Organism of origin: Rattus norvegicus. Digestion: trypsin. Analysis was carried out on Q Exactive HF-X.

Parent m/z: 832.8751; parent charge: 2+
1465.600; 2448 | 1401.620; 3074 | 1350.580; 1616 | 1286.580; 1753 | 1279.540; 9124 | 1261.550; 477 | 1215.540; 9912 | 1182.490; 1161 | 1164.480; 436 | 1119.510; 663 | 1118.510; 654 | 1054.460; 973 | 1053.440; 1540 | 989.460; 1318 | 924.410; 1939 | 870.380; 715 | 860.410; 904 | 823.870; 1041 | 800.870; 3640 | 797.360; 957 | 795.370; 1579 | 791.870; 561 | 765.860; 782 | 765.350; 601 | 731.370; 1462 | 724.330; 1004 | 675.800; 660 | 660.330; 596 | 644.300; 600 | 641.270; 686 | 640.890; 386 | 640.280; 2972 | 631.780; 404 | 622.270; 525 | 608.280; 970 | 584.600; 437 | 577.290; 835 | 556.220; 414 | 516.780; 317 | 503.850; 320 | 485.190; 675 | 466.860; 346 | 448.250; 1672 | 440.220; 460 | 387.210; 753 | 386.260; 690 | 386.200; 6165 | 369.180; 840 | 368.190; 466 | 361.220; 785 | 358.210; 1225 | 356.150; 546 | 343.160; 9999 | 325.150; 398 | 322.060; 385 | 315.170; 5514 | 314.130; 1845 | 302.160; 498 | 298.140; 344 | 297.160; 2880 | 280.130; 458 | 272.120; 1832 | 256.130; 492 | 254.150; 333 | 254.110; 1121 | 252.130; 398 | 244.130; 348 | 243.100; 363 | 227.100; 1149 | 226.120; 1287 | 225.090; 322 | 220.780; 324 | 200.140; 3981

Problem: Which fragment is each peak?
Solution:
361.220,y3 +SVR
448.250,y4 +S
577.290,y5 +E
724.330,y6 +M[Oxidation]
795.370,y7 +A
924.410,y8 +E
1053.440,y9 +E
1182.490,y10 +E
1279.540,y11 +P
640.280,y11 2+
1350.580,y12 +A
675.800,y12 2+
1465.600,y13 +D
797.360,y14 2+ +K
200.140,b2 +AK
315.170,b3 +D
386.200,b4 +A
870.380,b8
660.330,y6-CH4SO
731.370,y7-CH4SO
860.410,y8-CH4SO
1164.480,y10-H2O
1215.540,y11-CH4SO
1261.550,y11-H2O
608.280,y11-CH4SO 2+
1286.580,y12-CH4SO
1401.620,y13-CH4SO
297.160,b3-H2O
298.140,b3-NH3
368.190,b4-H2O
369.180,b4-NH3
358.210,a4
800.870,parent-CH4SO 2+
823.870,parent-H2O 2+
244.130,int. KD
485.190,int. PEEE
556.220,int. PEEEA

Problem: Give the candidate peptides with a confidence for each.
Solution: AKDAPEEEAM[Oxidation]ESSVR, 0.99